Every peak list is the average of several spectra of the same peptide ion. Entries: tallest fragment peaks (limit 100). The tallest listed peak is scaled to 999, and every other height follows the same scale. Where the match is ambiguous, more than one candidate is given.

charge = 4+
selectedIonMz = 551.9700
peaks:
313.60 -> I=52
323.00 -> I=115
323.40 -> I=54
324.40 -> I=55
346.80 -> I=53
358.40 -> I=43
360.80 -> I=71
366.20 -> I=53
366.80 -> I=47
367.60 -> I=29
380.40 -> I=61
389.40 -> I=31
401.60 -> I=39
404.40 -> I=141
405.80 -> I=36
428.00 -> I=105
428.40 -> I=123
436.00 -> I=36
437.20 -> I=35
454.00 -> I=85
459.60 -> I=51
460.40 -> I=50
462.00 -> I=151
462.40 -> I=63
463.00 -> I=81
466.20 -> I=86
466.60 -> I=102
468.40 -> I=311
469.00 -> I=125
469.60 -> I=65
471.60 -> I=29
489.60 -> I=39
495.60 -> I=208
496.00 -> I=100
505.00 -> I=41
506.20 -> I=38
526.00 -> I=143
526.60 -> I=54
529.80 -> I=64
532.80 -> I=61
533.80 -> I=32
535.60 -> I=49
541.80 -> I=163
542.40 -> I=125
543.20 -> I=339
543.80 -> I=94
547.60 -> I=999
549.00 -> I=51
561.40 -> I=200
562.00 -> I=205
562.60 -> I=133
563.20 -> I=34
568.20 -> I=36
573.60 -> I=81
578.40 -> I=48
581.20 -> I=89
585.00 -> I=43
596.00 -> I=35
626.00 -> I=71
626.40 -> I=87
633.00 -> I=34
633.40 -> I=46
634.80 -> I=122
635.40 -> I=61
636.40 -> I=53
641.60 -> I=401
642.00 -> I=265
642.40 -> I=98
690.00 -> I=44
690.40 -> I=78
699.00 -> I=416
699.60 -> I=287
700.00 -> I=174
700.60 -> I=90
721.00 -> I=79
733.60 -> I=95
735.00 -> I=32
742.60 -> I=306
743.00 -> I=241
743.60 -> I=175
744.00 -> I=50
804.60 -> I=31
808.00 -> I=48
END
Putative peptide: YHEC(+57.02)MSDC(+57.02)ADLHSYFNR
Confidence: 85%
Alternatives: other (prob. 15%)
PTMs: carbamidomethylation on C4 and carbamidomethylation on C8
Molecular formula: C92H129N27O31S3
Calculated monoisotopic mass: 2203.8510 Da
Explained intensity: 29%
Backbone bonds with an ion: 4 of 16
Order not fixed by the main ion series: Y1-M5, A9-R17
Peak labels: y10 3+ at 428.40 | b8 2+ at 542.40 | parent-H2O 4+ at 547.60 | y9 2+ at 562.00 | b10-H2O 2+ at 626.40 | y10 2+ at 641.60 | y11 2+ at 699.00 | y12 2+ at 742.60

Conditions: Organism of origin: Danio rerio. The peptide ions were fragmented by CID. Fragment m/z values are accurate only to about 0.5.